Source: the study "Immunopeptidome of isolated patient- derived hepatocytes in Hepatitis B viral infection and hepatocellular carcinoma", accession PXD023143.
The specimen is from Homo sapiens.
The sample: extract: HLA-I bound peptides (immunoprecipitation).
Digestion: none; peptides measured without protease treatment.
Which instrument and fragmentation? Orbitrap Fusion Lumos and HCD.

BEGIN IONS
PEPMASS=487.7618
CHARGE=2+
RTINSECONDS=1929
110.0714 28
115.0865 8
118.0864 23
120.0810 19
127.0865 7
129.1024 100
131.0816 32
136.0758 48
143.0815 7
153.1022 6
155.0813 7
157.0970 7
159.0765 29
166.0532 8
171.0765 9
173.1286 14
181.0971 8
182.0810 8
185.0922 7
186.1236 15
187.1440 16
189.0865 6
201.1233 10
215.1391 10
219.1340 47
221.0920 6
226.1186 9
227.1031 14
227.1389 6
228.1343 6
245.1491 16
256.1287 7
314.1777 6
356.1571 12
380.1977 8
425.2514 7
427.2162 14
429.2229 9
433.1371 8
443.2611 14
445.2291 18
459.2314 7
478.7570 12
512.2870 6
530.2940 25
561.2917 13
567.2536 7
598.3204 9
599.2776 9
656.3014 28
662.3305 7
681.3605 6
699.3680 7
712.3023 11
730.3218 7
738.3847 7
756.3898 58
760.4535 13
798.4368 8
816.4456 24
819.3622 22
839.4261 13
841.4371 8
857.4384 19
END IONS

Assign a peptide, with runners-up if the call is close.
SAGKVSPETV
Confidence: almost certain

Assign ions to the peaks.
118.09 y1, 219.13 y2, 445.23 y4, 816.45 y8, 159.08 b2, 443.26 b5, 530.29 b6, 314.18 b7^2+, 756.39 b8, 857.44 b9, 429.22 b9^2+, 201.12 y2-H2O, 427.22 y4-H2O, 798.44 y8-H2O, 425.25 b5-H2O, 512.29 b6-H2O, 738.38 b8-H2O, 839.43 b9-H2O, 131.08 a2, 478.76 prec-H2O^2+

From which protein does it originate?
3-ketoacyl-CoA thiolase, mitochondrial (ACAA2, P42765), residues 42 to 51.

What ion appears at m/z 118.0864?
m/z 118.0864 corresponds to y1, i.e. the last residue (V), charge 1+.

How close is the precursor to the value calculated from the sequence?
The theoretical value, m/z 487.7613, yields a relative error of +1.0 ppm.

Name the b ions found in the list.
b2, b5, b6, b7, b8 and b9.